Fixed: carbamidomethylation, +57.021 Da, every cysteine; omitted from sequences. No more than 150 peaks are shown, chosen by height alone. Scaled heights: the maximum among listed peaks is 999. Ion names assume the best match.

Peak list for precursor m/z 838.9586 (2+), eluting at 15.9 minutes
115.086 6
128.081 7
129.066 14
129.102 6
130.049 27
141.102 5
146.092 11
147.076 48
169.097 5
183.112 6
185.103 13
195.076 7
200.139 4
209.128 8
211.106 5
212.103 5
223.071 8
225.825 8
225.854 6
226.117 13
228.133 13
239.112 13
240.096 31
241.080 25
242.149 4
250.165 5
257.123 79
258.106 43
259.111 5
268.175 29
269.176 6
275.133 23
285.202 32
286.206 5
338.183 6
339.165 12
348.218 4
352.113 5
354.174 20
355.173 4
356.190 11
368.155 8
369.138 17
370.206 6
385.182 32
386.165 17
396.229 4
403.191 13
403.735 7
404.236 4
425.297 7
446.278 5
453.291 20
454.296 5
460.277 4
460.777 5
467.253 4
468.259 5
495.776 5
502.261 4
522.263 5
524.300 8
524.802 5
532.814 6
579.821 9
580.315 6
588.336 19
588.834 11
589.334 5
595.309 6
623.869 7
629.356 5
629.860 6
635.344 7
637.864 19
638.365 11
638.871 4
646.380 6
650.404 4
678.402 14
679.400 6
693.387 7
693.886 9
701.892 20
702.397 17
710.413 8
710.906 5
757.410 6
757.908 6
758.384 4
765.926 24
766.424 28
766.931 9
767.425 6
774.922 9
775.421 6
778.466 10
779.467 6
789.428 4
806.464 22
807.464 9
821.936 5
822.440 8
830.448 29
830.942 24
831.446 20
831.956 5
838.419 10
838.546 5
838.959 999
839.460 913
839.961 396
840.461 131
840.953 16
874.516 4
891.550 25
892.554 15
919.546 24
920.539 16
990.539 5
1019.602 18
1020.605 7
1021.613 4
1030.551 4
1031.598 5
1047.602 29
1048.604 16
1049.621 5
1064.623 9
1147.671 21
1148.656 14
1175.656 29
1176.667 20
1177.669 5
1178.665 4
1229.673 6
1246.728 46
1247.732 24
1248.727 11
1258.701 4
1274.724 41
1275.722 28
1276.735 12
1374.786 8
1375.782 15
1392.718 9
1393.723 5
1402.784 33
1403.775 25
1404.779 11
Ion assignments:
147.076 → y1
275.133 → y2
403.191 → y3
502.261 → y4
758.384 → y6
1392.718 → y12
774.922 → y13 2+
285.202 → b2
453.291 → b4
678.402 → b6
806.464 → b7
403.735 → b7 2+
919.546 → b8
460.277 → b8 2+
1047.602 → b9
524.300 → b9 2+
1175.656 → b10
588.336 → b10 2+
1274.724 → b11
637.864 → b11 2+
1402.784 → b12
701.892 → b12 2+
765.926 → b13 2+
129.066 → y1-H2O
130.049 → y1-NH3
257.123 → y2-H2O
258.106 → y2-NH3
385.182 → y3-H2O
386.165 → y3-NH3
268.175 → b2-NH3
789.428 → b7-NH3
579.821 → b10-NH3 2+
629.356 → b11-NH3 2+
693.387 → b12-NH3 2+
757.410 → b13-NH3 2+
425.297 → a4
650.404 → a6
778.466 → a7
891.550 → a8
1019.602 → a9
1147.671 → a10
1246.728 → a11
1374.786 → a12
830.448 → p-NH3 2+
838.959 → p 2+
141.102 → int(PA-CO)
169.097 → int(PA)
200.139 → int(QV-CO)
226.117 → int(PQ)
228.133 → int(QV)
242.149 → int(QI)
354.174 → int(PQQ)
356.190 → int(QQV)
370.206 → int(QQI)
522.263 → int(PAPQQ)
259.111 → y2-NH3 isotope
269.176 → b2-NH3 isotope
286.206 → b2 isotope
404.236 → b7 2+ isotope
454.296 → b4 isotope
460.777 → b8 2+ isotope
524.802 → b9 2+ isotope
588.834 → b10 2+ isotope
589.334 → b10 2+ 2nd isotope
629.860 → b11-NH3 2+ isotope
638.365 → b11 2+ isotope
638.871 → b11 2+ 2nd isotope
679.400 → b6 isotope
693.886 → b12-NH3 2+ isotope
702.397 → b12 2+ isotope
757.908 → b13-NH3 2+ isotope
766.424 → b13 2+ isotope
766.931 → b13 2+ 2nd isotope
775.421 → y13 2+ isotope
779.467 → a7 isotope
807.464 → b7 isotope
839.460 → p 2+ isotope
839.961 → p 2+ 2nd isotope
840.461 → p 2+ 3rd isotope
892.554 → a8 isotope
1020.605 → a9 isotope
1021.613 → a9 2nd isotope
1048.604 → b9 isotope
1176.667 → b10 isotope
1177.669 → b10 2nd isotope
1178.665 → b10 3rd isotope
1247.732 → a11 isotope
1248.727 → a11 2nd isotope
1275.722 → b11 isotope
1276.735 → b11 2nd isotope
1393.723 → y12 isotope
Peptide candidates:
1) KRPAPQQIQQVQQQ (almost certain, 99%)
PTMs: none
Molecular formula: C71H121N25O22
Precursor error: -5.5 ppm
Matched intensity: 88%
Cleavages seen: 11 of 13
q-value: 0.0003
Measured neutral mass: 1675.903 Da
Peptide ends: one end was not made by the enzyme
Stretches of unproven order: P3-A4, P5-Q6

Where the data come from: This sample is of Homo sapiens origin. Sample details: strain: Expi293F; material: purified recombinant PBAF complex bound to acetylated nucleosome; treatment: DSS cross-linking with ADP-BeF3. Peptides were generated by digestion with trypsin. Spectra were acquired by HCD fragmentation; the instrument was Q Exactive.